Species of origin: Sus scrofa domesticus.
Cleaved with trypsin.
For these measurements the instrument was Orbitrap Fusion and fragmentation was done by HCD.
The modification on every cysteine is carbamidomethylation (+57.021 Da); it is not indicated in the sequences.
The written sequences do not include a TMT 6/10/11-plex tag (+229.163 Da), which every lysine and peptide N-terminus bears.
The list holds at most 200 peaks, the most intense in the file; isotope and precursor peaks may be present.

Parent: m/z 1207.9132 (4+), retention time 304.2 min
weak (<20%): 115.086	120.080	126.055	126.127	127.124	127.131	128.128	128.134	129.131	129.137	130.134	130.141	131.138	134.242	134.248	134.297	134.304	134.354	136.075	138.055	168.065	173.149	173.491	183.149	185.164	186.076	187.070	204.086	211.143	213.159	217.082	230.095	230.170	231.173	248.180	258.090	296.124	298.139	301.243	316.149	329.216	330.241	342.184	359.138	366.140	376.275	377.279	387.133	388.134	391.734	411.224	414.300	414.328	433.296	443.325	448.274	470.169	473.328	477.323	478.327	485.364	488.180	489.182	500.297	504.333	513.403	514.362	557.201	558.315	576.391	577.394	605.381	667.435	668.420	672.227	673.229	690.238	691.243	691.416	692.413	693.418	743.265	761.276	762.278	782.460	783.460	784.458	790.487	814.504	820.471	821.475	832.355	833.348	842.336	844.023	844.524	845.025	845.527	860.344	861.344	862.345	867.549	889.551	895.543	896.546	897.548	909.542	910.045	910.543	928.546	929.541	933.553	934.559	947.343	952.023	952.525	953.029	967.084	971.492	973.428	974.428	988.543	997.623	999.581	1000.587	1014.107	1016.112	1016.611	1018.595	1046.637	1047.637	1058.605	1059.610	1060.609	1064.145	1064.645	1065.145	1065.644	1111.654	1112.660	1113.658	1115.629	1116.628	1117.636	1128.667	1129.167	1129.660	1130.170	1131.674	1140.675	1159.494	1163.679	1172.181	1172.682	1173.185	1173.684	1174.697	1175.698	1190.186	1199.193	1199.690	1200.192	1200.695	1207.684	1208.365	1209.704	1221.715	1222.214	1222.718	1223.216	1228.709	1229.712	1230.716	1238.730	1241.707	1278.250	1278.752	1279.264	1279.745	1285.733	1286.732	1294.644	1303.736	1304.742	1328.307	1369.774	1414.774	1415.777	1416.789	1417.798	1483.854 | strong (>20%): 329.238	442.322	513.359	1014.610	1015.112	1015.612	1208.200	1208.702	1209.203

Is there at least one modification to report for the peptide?
No modification to report.

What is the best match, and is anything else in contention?
VLPENIYGIGEPCETSDAVLVSEVPLMPTKLEVVDVTK
Match confidence: 99%

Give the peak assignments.
y14++ iso1: 1015.112
y14++: 1014.610
b2: 442.322
y14++ iso2: 1015.612
b1: 329.238
reporter ion: 128.134
intact tag: 230.170
y11++: 844.023
y11++ iso1: 844.524
b6: 895.543
internal PCETSD: 690.238
b9: 1228.709
y1: 376.275
reporter ion: 130.141
b5: 782.460
b11: 1414.774
y17++ iso1: 1172.682
b7: 1058.605
y3: 576.391
y14++ iso3: 1016.112
b8: 1115.629
y15++: 1064.145
b9 iso1: 1229.712
reporter ion: 128.128
b11 iso1: 1415.777
y15++ iso1: 1064.645
internal EPC: 387.133
y17++: 1172.181
y2: 477.323
y17++ iso2: 1173.185
reporter ion: 127.131
y11++ iso2: 845.025
reporter ion: 129.137
reporter ion: 129.131
a1: 301.243
b6 iso1: 896.546
y12++ iso1: 910.045
reporter ion: 126.127
b2 iso1: 443.325
internal PC: 258.090
reporter ion: 131.138
y12++: 909.542
reporter ion: 130.134
reporter ion: 127.124
y18++ iso1: 1222.214
b7 iso1: 1059.610
y4: 691.416
internal PCET: 488.180
b8 iso1: 1116.628
y18++: 1221.715
b5 iso1: 783.460
a2: 414.328
y15++ iso2: 1065.145
y5: 790.487
y16++: 1128.667
b11 iso2: 1416.789
internal LP: 211.143
b6 iso2: 897.548
b1 iso1: 330.241
b9 iso2: 1230.716
y16++ iso1: 1129.167
immonium Y: 136.075
y11++ iso3: 845.527
y6: 889.551
y15++ iso3: 1065.644
b4: 668.420
y18++ iso2: 1222.718
internal LP-CO: 183.149
internal PCETSD iso1: 691.243
y3 iso1: 577.394
y17++ iso3: 1173.684
y7: 1018.595
y19++ iso2: 1279.264
y19++ iso1: 1278.752
internal PLM: 342.184
internal VSE: 316.149
internal EPC iso1: 388.134
y16++ iso2: 1129.660
internal SE: 217.082
y2 iso1: 478.327
internal PC-CO: 230.095
b10: 1285.733
y18++ iso3: 1223.216
y12++ iso2: 910.543
internal VL-CO: 185.164
b10 iso1: 1286.732
a6: 867.549
y1 iso1: 377.279
y19++: 1278.250
internal VSE-H2O: 298.139
internal GE: 187.070
y17-NH3++: 1163.679
b11 iso3: 1417.798
b8 iso2: 1117.636
y16++ iso3: 1130.170
internal PCET iso1: 489.182
y8: 1131.674
internal VL: 213.159
b5 iso2: 784.458
intact tag iso1: 231.173
b7 iso2: 1060.609

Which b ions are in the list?
b1, b2, b4, b5, b6, b7, b8, b9, b10 and b11.